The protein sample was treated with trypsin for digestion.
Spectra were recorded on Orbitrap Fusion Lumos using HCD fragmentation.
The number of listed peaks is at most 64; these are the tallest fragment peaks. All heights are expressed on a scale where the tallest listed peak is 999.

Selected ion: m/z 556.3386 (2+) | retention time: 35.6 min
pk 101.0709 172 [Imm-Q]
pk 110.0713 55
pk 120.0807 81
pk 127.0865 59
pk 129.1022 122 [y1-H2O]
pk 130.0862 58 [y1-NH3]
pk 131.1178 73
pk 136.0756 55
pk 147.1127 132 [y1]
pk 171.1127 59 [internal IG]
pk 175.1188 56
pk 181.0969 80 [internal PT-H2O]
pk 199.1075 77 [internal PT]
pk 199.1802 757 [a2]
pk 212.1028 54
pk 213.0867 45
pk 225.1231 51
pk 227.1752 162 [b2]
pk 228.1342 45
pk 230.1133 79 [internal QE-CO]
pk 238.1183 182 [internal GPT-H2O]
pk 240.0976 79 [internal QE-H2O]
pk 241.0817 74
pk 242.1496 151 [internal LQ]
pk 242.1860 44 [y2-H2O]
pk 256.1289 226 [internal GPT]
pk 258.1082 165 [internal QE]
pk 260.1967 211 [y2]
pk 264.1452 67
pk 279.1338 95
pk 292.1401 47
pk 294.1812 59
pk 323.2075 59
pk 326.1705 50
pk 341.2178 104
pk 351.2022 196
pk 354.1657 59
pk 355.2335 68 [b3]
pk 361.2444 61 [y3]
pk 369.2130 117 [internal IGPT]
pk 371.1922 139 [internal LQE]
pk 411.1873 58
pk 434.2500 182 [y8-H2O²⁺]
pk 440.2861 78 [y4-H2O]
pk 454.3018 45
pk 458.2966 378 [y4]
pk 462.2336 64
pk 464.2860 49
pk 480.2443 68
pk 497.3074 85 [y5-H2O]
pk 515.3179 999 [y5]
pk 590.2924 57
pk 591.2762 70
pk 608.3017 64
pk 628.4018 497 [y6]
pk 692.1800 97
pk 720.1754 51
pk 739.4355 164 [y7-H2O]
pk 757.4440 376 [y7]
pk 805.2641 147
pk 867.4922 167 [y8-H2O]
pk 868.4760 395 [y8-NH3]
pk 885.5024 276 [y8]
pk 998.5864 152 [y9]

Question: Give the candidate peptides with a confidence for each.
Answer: ILQEIGPTLK
Chance of being right: 0.99

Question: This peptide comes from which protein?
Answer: Cytochrome c oxidase subunit 5A, mitochondrial (O3P69_002780, A0AAW0UPW0), residues 152 to 161.

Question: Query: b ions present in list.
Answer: b2 and b3.

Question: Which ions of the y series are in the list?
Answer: y1, y2, y3, y4, y5, y6, y7, y8 and y9.